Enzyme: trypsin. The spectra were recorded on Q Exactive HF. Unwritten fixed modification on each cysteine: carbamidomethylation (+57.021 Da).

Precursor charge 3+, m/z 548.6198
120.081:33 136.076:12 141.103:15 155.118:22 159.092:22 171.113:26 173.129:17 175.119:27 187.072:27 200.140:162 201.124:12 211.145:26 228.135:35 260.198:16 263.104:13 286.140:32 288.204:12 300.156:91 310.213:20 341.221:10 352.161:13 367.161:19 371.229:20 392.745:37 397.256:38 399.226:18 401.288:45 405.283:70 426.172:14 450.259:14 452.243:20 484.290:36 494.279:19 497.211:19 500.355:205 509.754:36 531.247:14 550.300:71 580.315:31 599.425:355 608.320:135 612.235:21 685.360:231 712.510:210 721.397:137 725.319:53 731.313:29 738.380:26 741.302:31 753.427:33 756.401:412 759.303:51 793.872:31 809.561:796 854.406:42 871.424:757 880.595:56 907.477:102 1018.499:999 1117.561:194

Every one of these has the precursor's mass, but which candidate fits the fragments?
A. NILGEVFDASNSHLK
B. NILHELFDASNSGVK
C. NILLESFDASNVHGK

Option A, NILGEVFDASNSHLK. How many b and y ions match? 11 for A, 2 for B and 3 for C.

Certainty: secure
Annotated peaks: 1018.499 -> y(9) | 871.424 -> y(8) | 756.401 -> y(7) | 685.360 -> y(6) | 1117.561 -> y(10) | 200.140 -> a(2) | 300.156 -> internal LGE | 854.406 -> y(8)-NH3 | 397.256 -> y(3) | 509.754 -> y(9)++ | 484.290 -> y(4) | 228.135 -> b(2) | 120.081 -> imm F | 286.140 -> internal GEV | 580.315 -> y(5)-H2O | 187.072 -> internal GE | 738.380 -> y(7)-H2O | 171.113 -> internal LG | 399.226 -> internal LGEV | 260.198 -> y(2) | 426.172 -> internal SNSH | 263.104 -> internal FD | 341.221 -> b(3)
Apparently also in the isolation window: ESAPLVVLLR/2 at m/z 548.84, with 175.119 -> y(1) | 288.204 -> y(2) | 401.288 -> y(3) | 500.355 -> y(4) | 599.425 -> y(5) | 712.510 -> y(6) | 809.561 -> y(7) | 880.595 -> y(8)